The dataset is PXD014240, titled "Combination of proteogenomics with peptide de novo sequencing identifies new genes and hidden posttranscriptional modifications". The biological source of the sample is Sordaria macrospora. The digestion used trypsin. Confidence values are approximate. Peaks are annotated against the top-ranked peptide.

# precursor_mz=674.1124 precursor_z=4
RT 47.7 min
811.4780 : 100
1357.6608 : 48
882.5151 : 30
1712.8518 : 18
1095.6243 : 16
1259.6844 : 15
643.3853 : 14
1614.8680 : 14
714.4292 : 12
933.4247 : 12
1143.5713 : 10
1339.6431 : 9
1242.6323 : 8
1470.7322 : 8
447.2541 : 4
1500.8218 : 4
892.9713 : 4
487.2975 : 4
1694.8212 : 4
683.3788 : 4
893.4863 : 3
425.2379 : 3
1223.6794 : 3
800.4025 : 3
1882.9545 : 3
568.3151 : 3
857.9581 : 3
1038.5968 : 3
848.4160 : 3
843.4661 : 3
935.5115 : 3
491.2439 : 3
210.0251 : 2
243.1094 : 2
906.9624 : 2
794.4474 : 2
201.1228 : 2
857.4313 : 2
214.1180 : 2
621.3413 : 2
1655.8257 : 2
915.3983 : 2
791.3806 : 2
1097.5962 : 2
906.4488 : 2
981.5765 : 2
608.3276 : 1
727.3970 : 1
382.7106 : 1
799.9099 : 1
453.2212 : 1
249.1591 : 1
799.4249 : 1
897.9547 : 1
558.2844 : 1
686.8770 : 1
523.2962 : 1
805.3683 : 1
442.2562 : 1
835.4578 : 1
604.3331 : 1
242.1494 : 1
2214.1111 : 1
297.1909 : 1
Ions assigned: 487.2975 y4 | 643.3853 y6 | 714.4292 y7 | 811.4780 y8 | 882.5151 y9 | 981.5765 y10 | 1038.5968 y11 | 1095.6243 y12 | 1223.6794 y13 | 442.2562 b3 | 805.3683 b6 | 933.4247 b8 | 1143.5713 b10 | 1242.6323 b11 | 1357.6608 b12 | 453.2212 b12+++ | 1470.7322 b13 | 799.9099 b14++ | 1655.8257 b15 | 1712.8518 b16 | 906.4488 b17++ | 1882.9545 b18 | 794.4474 y8-NH3 | 608.3276 b5-H3PO4 | 382.7106 b7-H3PO4++ | 835.4578 b8-H3PO4 | 523.2962 b10-H3PO4++ | 1259.6844 b12-H3PO4 | 1339.6431 b12-H2O | 686.8770 b13-H3PO4++ | 1500.8218 b14-H3PO4 | 791.3806 b14-NH3++ | 1614.8680 b16-H3PO4 | 1694.8212 b16-H2O | 848.4160 b16-NH3++ | 897.9547 b17-NH3++ | 214.1180 int GGV | 242.1494 int IQ | 243.1094 int QGG | 425.2379 int PLVD | 568.3151 int PAGVSR
Leading candidate: ERRPS[Phospho]VGAPLVDIQGGVAPAGVSRPK (high, 95%)
Modifications: phosphorylation on S5; Elemental formula: C113H194N37O37P; Precursor mass error: +1.1 ppm; Matched intensity: 88%; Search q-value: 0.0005; From protein: Alpha-1,4 glucan phosphorylase (SMACR_09126, A0A8S8ZGG3); Residues the ladder does not order: E1-R3, P4-V6, G7-A8, P9-L10, G21-V22, S23-K26